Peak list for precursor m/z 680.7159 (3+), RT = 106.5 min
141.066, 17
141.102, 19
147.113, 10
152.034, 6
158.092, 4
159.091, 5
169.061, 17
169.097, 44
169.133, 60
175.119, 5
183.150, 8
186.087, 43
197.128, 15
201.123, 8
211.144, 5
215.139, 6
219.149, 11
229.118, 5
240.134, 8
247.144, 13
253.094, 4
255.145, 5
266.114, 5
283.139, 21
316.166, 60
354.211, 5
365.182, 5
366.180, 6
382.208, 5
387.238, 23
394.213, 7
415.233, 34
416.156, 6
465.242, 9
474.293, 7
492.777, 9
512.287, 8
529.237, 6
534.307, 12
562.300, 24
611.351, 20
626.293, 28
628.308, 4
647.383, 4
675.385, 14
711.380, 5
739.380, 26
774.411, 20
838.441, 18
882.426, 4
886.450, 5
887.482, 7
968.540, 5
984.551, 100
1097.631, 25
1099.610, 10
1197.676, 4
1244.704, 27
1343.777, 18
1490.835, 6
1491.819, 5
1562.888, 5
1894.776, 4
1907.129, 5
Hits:
- ANPVPAFVFLPLYHDIVK: 0.99
Chemical formula: C101H150N22O23 | Calculated monoisotopic mass: 2039.1244 Da | Mass error: +0.7 ppm | Matched intensity: 62% | Bonds covered: 12 of 17 | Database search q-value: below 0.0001 | Order not fixed by the main ion series: A1-N2, P5-A6, P11-L12, D15-V17
Fragment matches: y1+ 147.113, a2+ 158.092, b2-NH3+ 169.061, b2+ 186.087, a3+ 255.145, b3-NH3+ 266.114, b3+ 283.139, int PAF 316.166, a4+ 354.211, b4-NH3+ 365.182, int HDI 366.180, b4+ 382.208, int FVF 394.213, int VPAF 415.233, int YHD 416.156, int HDIV 465.242, y4+ 474.293, y8++ 492.777, int PVPAF 512.287, int LYHD 529.237, int PAFVF 562.300, y5+ 611.351, int PLYHD 626.293, int PAFVFL 675.385, int PLYHDI 739.380, y6+ 774.411, y8+ 984.551, y9+ 1097.631, y10+ 1244.704, y11+ 1343.777, y12+ 1490.835

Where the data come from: Source organism: Ovis aries. Experimental condition: strain: hair sheep. Enzyme: trypsin. MS/MS acquired on Q Exactive Plus.